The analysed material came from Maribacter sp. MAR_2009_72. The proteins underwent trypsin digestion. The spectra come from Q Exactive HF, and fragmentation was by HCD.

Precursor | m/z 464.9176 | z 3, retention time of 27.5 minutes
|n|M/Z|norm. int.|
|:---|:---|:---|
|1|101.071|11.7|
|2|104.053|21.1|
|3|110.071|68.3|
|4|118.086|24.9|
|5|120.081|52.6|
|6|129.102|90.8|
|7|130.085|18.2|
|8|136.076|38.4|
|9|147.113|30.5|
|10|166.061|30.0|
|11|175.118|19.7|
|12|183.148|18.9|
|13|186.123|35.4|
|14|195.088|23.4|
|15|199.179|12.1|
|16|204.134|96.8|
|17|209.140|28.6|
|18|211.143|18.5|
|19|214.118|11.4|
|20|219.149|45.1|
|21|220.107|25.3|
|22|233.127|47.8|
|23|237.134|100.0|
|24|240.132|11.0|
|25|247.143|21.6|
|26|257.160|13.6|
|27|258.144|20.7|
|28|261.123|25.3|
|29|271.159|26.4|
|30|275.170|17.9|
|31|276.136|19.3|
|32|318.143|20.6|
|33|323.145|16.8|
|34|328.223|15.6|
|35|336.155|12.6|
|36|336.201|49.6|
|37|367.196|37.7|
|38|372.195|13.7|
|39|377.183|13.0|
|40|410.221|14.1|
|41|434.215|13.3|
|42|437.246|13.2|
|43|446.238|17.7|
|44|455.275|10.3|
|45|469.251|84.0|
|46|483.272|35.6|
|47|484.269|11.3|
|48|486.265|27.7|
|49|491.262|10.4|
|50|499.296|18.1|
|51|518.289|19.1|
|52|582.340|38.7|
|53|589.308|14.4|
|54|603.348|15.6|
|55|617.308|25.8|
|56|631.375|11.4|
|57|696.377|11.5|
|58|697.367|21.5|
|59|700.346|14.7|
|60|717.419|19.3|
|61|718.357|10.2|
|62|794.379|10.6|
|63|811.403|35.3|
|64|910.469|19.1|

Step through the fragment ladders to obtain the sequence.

Precursor (3+) at m/z 464.9176: neutral mass 1391.731 Da.

y series, reading in from the C-terminus, initial value water plus a proton (19.018):
y1 147.113: +128.095 = K
y2 275.170: +128.057 = Q
y4 469.251: +194.081 = perhaps G + H (order unknown)
y6 696.377: +227.126 = perhaps A + R, or L/I + N, or Q + V (order unknown)
y8 910.469: +214.092 = perhaps D + V (order unknown)
MH+ exceeds the last y ion by 482.27, corresponding to an unresolved gap

b-ion ladder, read starting at the N-terminus, from a single proton (1.007):
b2 237.134: +236.127 = perhaps H + V (order unknown)
b3 336.201: +99.067 = V
b4 483.272: +147.071 = F
b5 582.340: +99.068 = V
b6 697.367: +115.027 = D
b7 811.403: +114.036 = N

b 811.403 plus y 469.251 differs from the neutral mass plus two protons by 113.09 = L/I

These steps get as far as {236.127}VFVDNL{194.081}QK, leaving the gaps open. L = Leu or Ile.

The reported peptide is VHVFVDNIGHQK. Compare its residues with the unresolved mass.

236.127: VH, 236.127 by calculation
194.081: GH, 194.080 by calculation
The peptide's calculated mass is 1391.731 Da.

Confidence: 0.99
Fragment assignments:
101.071 → imm Q
110.071 → imm H
120.081 → imm F
129.102 → y1-H2O
130.085 → y1-NH3
147.113 → y1
209.140 → a2
237.134 → b2
257.160 → y2-H2O
258.144 → y2-NH3
275.170 → y2
323.145 → internal-GHQ
336.201 → b3
455.275 → a4
469.251 → y4
483.272 → b4
491.262 → b9++
582.340 → b5
696.377 → y6
697.367 → b6
794.379 → b7-NH3
811.403 → b7
910.469 → y8